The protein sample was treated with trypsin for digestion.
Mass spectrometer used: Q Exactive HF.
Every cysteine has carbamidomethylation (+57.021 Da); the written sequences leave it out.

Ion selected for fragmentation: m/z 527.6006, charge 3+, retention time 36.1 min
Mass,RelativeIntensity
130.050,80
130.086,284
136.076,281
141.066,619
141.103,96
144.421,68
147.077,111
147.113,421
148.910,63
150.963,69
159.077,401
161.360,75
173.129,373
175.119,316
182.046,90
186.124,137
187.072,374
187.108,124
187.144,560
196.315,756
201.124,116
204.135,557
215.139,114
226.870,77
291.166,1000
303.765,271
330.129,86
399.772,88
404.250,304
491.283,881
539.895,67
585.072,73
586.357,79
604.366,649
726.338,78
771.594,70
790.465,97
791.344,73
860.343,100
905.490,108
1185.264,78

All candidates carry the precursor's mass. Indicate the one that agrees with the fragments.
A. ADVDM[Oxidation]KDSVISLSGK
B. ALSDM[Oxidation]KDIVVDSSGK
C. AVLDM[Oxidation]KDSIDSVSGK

A fits best. The b and y ions that match come to 9 for A, 3 for B and 3 for C.

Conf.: 99%
Peak identities: 291.166 y3 | 491.283 y5 | 604.366 y6 | 204.135 y2 | 147.113 y1 | 159.077 a2 | 187.072 b2 | 173.129 int(IS-CO) | 404.250 y4 | 130.086 y1-NH3 | 186.124 y2-H2O | 187.108 y2-NH3 | 201.124 int(IS) | 905.490 y9 | 860.343 b8-H2O | 790.465 y8 | 330.129 int(DVD) | 586.357 y6-H2O